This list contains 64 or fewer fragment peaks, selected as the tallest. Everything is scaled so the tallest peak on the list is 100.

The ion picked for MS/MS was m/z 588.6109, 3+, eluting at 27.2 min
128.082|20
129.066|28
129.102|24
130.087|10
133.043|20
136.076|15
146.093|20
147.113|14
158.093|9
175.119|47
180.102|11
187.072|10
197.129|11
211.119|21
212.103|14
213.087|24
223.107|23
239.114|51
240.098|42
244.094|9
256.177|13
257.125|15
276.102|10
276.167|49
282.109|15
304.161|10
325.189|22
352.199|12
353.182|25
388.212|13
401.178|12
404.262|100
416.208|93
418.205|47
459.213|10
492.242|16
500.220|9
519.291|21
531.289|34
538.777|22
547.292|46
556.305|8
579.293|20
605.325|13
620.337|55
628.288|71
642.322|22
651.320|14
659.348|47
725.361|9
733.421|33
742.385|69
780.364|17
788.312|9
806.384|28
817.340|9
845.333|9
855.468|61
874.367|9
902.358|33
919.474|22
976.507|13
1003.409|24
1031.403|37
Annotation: 147.113 y1, 404.262 y3, 519.291 y4, 620.337 y5, 733.421 y6, 976.507 y9, 256.177 b2, 416.208 b3, 628.288 b5, 788.312 b6, 845.333 b7, 902.358 b8, 1031.403 b9, 129.102 y1-H2O, 130.087 y1-NH3, 388.212 a3, 817.340 a7, 874.367 a8, 1003.409 a9, 244.094 int GGE, 133.043 imm C(cam)
Peptide call: RVC(cam)PDC(cam)GGELTDTRK (prob. 0.99)
Modifications: carbamidomethylation on C3 and carbamidomethylation on C6; Calculated monoisotopic mass: 1762.8091 Da; Bond coverage: 11 of 14; Protein: Glycine--tRNA ligase (glyQS, Q73RR5); Species: Treponema denticola; Residues whose order the peaks leave open: R1-V2, P4-D5, T13-R14

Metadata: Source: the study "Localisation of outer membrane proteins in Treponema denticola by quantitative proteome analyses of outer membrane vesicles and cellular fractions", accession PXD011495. The origin of the sample is Treponema denticola ATCC 35405. Recorded for this sample: strain: ATCC 35405. Cleavage enzyme: trypsin. Instrument: Q Exactive; fragmentation: HCD.